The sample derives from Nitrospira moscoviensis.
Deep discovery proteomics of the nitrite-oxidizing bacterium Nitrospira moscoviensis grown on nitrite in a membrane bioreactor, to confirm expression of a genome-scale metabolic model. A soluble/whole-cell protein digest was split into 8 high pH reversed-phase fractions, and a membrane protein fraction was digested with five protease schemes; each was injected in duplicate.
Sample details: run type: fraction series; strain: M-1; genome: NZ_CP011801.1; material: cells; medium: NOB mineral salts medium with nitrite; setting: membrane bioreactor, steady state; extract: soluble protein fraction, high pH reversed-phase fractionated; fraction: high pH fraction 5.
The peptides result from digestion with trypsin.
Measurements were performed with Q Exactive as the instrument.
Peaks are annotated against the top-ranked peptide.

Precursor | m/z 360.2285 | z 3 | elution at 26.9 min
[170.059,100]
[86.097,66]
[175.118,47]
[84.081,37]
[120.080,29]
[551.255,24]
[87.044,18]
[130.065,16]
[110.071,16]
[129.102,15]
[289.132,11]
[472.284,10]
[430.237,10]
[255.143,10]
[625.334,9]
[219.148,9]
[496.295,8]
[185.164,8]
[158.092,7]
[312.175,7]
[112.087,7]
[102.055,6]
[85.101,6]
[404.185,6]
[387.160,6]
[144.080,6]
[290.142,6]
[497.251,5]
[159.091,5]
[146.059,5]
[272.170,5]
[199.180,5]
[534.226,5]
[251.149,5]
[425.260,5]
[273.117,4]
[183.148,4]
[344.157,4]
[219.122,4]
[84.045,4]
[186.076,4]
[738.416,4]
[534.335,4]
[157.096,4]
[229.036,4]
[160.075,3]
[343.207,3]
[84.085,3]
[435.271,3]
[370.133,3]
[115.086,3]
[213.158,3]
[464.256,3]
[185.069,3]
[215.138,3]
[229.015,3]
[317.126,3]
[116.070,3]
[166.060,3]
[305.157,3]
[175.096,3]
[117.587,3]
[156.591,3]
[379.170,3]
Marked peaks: y1 = 175.118 | y2 = 312.175 | y2(2+) = 156.591 | y3 = 425.260 | y4 = 496.295 | y5 = 625.334 | y6 = 738.416 | y1-NH3 = 158.092 | immonium E-H2O = 84.045 | immonium K-NH3 = 84.081 | immonium L/I = 86.097 | immonium E = 102.055 | immonium H = 110.071 | immonium R-NH3 = 112.087
Best match: KVLLEALHR [99%]
Modifications: none
Chemical formula: C49H87N15O12
Share of listed intensity explained: 35%
Bonds covered: 6 of 8
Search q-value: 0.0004
Source protein: Sigma-54 dependent transcriptional regulator (NITMOv2_2895, A0A0K2GEB8)
Organism: Nitrospira moscoviensis
Observed mass: 1077.664 Da
Order taken from the database: K1-L3